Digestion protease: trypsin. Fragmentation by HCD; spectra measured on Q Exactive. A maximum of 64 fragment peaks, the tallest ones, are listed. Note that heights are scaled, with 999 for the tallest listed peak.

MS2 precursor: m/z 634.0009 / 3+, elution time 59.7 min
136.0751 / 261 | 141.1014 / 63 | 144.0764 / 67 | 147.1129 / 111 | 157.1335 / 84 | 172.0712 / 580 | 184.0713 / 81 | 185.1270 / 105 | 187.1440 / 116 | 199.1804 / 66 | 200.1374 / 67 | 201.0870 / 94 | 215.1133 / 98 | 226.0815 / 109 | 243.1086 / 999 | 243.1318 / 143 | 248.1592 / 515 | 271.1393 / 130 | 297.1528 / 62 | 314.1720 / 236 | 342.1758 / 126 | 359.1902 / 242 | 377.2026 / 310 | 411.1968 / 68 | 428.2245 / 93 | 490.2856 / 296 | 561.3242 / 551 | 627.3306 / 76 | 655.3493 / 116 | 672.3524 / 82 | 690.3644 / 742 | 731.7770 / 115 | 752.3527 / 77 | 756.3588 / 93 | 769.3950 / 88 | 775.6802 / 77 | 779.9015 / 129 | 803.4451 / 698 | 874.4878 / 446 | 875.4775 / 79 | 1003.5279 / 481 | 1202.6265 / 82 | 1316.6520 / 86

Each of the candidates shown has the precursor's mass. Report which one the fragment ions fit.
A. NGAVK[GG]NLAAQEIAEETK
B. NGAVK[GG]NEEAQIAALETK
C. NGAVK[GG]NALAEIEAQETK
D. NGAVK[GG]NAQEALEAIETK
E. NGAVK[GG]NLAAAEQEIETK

D, NGAVK[GG]NAQEALEAIETK. b and y ion matches: 10 for A, 11 for B, 10 for C, 16 for D and 10 for E.

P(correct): 0.90
Assignments:
| m/z | ion |
|---|---|
| 147.11 | y1 |
| 248.16 | y2 |
| 377.20 | y3 |
| 490.29 | y4 |
| 561.32 | y5 |
| 690.36 | y6 |
| 803.45 | y7 |
| 874.49 | y8 |
| 1003.53 | y9 |
| 1202.63 | y11 |
| 1316.65 | y12 |
| 779.90 | y13++ |
| 172.07 | b2 |
| 243.11 | b3 |
| 342.18 | b4 |
| 769.40 | b7 |
| 359.19 | y3-H2O |
| 672.35 | y6-H2O |
| 226.08 | b3-NH3 |
| 144.08 | a2 |
| 215.11 | a3 |
| 157.13 | AL-CO internal |
| 185.13 | AL internal |
| 201.09 | EA internal |
| 243.13 | LE internal |
| 314.17 | EAL internal |
| 428.22 | K[GG]NA internal |